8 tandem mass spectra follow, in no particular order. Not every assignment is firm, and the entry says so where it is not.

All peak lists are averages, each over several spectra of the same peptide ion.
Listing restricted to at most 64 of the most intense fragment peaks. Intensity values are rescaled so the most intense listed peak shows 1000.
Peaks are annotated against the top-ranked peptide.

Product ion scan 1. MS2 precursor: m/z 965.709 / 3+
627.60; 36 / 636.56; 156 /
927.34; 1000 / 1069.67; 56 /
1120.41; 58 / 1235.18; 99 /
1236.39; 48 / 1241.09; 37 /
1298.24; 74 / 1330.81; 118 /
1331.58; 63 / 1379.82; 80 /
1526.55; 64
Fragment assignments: 1298.24 -> y21^2, 1379.82 -> y22^2, 1120.41 -> b9, 1235.18 -> b10, 1526.55 -> b12, 636.56 -> y11-H3PO4^2, 1069.67 -> y18-H3PO4^2, 1330.81 -> y22-H3PO4^2
Best candidate: HYEDDDDDDDYQPPRHSS(+79.97)LPNER, 0.45; HYEDDDDDDDYQPPRHS(+79.97)SLPNER, 0.40; other, 0.15
Localization is not certain.

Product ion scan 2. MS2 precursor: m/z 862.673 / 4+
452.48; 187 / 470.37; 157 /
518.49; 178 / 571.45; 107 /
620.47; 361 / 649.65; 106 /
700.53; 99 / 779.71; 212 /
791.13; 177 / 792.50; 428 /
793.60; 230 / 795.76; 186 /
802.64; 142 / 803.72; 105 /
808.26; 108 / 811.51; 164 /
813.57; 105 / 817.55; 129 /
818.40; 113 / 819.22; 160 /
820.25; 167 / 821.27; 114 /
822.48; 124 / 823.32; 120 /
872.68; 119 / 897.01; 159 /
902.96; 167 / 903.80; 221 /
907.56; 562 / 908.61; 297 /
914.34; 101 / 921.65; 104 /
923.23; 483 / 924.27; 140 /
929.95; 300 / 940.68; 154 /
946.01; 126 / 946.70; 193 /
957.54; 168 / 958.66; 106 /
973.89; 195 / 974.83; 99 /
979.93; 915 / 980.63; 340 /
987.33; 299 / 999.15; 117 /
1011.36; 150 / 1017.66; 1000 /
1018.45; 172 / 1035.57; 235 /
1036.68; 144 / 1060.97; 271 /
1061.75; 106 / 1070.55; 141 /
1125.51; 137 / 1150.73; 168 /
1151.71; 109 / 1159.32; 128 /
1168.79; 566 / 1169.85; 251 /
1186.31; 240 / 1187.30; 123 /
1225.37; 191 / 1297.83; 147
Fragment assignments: 620.47 -> y6, 792.50 -> y8, 907.56 -> y9, 1035.57 -> y10, 518.49 -> y10^2, 1150.73 -> y11, 1297.83 -> y12, 923.23 -> y17^2, 470.37 -> b4, 571.45 -> b5, 700.53 -> b6, 957.54 -> b8, 1070.55 -> b9, 802.64 -> b13^2, 811.51 -> b7-H2O, 793.60 -> y8 isotope, 908.61 -> y9 isotope, 958.66 -> b8 isotope, 1036.68 -> y10 isotope, 1151.71 -> y11 isotope
Best candidate: (+42.01)-ADKLTEEQISEFK(+42.01)EAFSLFDKDGDGTITTK, 0.70; ADK(+42.01)LTEEQISEFK(+42.01)EAFSLFDKDGDGTITTK, 0.10; other, 0.20
Localization is not certain.
Source protein: Calmodulin (CAM, P62203) | Location: 2-31

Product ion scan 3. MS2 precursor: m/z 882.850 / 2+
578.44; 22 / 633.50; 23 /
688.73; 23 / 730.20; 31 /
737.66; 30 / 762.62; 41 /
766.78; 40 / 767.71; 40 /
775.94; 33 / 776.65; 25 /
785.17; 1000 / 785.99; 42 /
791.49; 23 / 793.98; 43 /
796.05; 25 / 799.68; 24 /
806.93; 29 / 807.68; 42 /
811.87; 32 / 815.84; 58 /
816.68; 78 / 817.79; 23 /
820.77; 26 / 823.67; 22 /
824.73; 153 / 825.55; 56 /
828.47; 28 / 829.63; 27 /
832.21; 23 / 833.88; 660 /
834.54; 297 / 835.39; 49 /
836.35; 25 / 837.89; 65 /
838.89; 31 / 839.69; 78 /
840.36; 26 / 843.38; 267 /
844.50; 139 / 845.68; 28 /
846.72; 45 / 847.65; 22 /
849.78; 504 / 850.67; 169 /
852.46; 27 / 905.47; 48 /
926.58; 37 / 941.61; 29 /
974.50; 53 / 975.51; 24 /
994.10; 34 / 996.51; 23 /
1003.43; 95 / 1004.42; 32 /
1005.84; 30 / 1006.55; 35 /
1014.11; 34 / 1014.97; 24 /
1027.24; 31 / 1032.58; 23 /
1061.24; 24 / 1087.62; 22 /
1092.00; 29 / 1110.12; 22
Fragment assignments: 1003.43 -> y7, 974.50 -> b9, 905.47 -> y7-H3PO4, 833.88 -> p-H3PO4^2, 975.51 -> b9 isotope, 1004.42 -> y7 isotope
Best candidate: YQSSPAKPDS(+79.97)S(+79.97)FYK, 0.30; YQS(+79.97)S(+79.97)PAKPDSSFYK, 0.10; YQSSPAKPDSS(+79.97)FY(+79.97)K, 0.10; YQSSPAKPDS(+79.97)SFY(+79.97)K, 0.05; other, 0.45
Localization is not certain.

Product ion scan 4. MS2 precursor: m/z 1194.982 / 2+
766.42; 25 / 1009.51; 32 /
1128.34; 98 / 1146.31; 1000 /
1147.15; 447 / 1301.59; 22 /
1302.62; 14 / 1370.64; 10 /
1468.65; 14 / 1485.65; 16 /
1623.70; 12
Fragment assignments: 766.42 -> y6, 1009.51 -> y8, 1301.59 -> y10, 1623.70 -> b14, 1370.64 -> y11-H3PO4, 1146.31 -> p-H3PO4^2, 1302.62 -> y10 isotope
Best candidate: TTSDVTTTNS(+79.97)YEKDENMMNK, 0.25; TTS(+79.97)DVTTTNSYEKDENMMNK, 0.10; T(+79.97)TSDVTTTNSYEKDENMMNK, 0.05; TT(+79.97)SDVTTTNSYEKDENMMNK, 0.05; other, 0.55
Localization is not certain.

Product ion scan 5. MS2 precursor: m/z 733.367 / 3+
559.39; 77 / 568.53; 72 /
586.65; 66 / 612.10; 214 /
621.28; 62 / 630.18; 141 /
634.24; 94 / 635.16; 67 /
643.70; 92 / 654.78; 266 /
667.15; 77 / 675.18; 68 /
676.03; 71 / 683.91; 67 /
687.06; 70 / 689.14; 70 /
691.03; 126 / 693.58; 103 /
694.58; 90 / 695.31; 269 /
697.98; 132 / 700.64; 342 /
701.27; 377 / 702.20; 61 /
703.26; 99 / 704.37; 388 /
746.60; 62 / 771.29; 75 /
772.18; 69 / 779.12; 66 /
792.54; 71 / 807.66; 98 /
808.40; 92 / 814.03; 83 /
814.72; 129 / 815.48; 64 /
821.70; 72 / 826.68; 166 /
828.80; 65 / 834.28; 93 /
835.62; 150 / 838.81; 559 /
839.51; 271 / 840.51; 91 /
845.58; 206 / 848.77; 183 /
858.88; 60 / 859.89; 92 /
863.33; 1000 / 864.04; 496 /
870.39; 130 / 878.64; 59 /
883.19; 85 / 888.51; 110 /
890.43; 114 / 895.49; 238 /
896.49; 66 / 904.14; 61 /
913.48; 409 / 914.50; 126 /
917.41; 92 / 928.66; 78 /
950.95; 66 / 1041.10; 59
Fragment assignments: 913.48 -> y9, 703.26 -> y13^2, 845.58 -> y16^2, 643.70 -> b12^2, 835.62 -> b16^2, 559.39 -> y6-H3PO4, 630.18 -> y7-H3PO4, 700.64 -> p-H3PO4^3, 914.50 -> y9 isotope
Best candidate: GIKPILNGYDTIGQAQS(+79.97)GTGK, 0.65; GIKPILNGYDTIGQAQSGT(+79.97)GK, 0.25
Localization is not certain.

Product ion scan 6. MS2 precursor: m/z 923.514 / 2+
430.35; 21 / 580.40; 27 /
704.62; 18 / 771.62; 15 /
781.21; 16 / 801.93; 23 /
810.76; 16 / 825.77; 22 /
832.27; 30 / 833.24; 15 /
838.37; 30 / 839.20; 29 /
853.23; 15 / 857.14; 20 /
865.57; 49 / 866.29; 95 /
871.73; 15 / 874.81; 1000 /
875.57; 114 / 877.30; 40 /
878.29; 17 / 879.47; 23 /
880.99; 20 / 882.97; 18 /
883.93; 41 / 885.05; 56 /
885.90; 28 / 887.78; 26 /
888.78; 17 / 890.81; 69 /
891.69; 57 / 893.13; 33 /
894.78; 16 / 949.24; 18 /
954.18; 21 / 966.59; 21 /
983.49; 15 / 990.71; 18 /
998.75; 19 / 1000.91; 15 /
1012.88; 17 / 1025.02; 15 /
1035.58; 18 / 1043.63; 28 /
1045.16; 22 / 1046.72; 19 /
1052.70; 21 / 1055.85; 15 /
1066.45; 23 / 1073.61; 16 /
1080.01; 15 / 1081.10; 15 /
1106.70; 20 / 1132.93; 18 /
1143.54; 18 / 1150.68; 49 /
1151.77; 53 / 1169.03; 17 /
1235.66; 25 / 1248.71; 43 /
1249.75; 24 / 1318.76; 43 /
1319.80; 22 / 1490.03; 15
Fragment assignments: 430.35 -> y4, 1052.70 -> y9, 1151.77 -> y10, 1248.71 -> y11, 838.37 -> y16^2, 1235.66 -> b13, 1150.68 -> y11-H3PO4, 580.40 -> b7-H2O, 1318.76 -> b14-H3PO4, 874.81 -> p-H3PO4^2, 1319.80 -> b14-H3PO4 isotope
Best candidate: IGGIGTVPVGRVET(+79.97)GILK, 0.99
Intensity explained: 49% | Bond coverage: 6 of 17

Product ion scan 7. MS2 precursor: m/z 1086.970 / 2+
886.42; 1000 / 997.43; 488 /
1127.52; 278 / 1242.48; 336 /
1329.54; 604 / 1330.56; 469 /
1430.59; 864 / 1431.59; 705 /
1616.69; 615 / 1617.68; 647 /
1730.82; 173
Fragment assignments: 886.42 -> y7, 1127.52 -> y9, 1242.48 -> y10, 1329.54 -> y11, 1430.59 -> y12, 1616.69 -> y13, 997.43 -> y8-NH3, 1330.56 -> y11 isotope, 1431.59 -> y12 isotope, 1617.68 -> y13 isotope
Best candidate: DNLTLWTSDLQGDQT(+79.97)EEK, 0.90
Intensity explained: 97% | Bond coverage: 6 of 17 | Source protein: 14-3-3 protein I (14-3-3I, C0H4V6) | Location: 238-255

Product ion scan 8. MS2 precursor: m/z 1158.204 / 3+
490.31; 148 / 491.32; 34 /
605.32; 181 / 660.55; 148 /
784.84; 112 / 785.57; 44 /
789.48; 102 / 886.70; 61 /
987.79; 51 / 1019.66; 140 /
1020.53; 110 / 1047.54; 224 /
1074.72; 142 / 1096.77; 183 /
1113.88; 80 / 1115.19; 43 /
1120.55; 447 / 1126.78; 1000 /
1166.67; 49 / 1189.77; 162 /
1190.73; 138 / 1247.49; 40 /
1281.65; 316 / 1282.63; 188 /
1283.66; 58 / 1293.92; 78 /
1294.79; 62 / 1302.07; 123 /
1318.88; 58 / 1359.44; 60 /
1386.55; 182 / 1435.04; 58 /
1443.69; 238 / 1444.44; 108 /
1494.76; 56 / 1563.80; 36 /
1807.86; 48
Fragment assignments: 660.55 -> y5, 886.70 -> y7, 987.79 -> y8, 1074.72 -> y9, 1189.77 -> y10, 784.84 -> y13^2, 1096.77 -> y18^2, 1435.04 -> y24^2, 490.31 -> b4, 605.32 -> b5, 789.48 -> b7, 1019.66 -> b9, 1166.67 -> b10, 1281.65 -> b11, 1494.76 -> b13, 1047.54 -> y18-H3PO4^2, 1443.69 -> y25-H3PO4^2, 1563.80 -> b14-H3PO4, 1807.86 -> b16-H3PO4, 1302.07 -> b23-H3PO4^2, 491.32 -> b4 isotope, 1020.53 -> b9 isotope, 1190.73 -> y10 isotope, 1282.63 -> b11 isotope
Best candidate: RAFDDAITEFDNVS(+79.97)EDSYKDSTLIMQLLR, 0.70; RAFDDAITEFDNVSEDS(+79.97)YKDSTLIMQLLR, 0.25
Localization is not certain.
Source protein: 14-3-3 protein I (14-3-3I, C0H4V6) | Location: 209-237

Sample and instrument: Sample source (organism): Plasmodium falciparum. Fragmentation technique: CID. Fragment masses are of low resolution, good to about 0.5 m/z.